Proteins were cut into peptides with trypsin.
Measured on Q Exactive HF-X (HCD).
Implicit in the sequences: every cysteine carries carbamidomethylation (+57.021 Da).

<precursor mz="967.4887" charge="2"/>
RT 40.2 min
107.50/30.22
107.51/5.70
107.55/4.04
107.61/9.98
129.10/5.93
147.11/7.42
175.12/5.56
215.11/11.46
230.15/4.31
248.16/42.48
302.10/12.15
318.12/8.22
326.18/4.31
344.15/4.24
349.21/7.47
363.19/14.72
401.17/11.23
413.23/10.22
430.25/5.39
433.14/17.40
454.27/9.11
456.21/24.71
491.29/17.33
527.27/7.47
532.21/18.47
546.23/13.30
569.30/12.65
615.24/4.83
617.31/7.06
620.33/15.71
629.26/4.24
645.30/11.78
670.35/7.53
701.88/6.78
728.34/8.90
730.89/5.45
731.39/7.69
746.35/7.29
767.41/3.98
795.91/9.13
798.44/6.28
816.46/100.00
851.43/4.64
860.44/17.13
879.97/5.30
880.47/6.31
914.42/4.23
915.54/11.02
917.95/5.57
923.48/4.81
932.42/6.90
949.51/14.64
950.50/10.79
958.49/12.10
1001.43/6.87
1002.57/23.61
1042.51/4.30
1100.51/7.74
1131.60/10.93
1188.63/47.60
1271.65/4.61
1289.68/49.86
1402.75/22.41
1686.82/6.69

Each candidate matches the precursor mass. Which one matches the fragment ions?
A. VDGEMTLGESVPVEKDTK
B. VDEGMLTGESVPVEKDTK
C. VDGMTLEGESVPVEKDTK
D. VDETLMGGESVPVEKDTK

B
Matched fragment ions of the b and y series: 18 for A, 22 for B, 13 for C and 15 for D.

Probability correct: 0.99
Fragment matches:
129.10: y1-H2O
147.11: y1
215.11: b2
230.15: y2-H2O
248.16: y2
302.10: internal DEG
318.12: internal EGM
326.18: internal PVE
344.15: b3
363.19: y3
401.17: b4
433.14: internal DEGM
454.27: internal PVEK
491.29: y4
532.21: b5
569.30: internal PVEKD
620.33: y5
645.30: b6
670.35: internal PVEKDT
701.88: y13++
728.34: b7-H2O
746.35: b7
767.41: y14++
795.91: y15++
798.44: y7-H2O
816.46: y7
851.43: y16-H2O++
860.44: y16++
917.95: y17++
932.42: b9
958.49: precursor-H2O++
1001.43: b10-H2O
1002.57: y9
1100.51: b11-H2O
1131.60: y10
1188.63: y11
1289.68: y12
1402.75: y13
1686.82: b16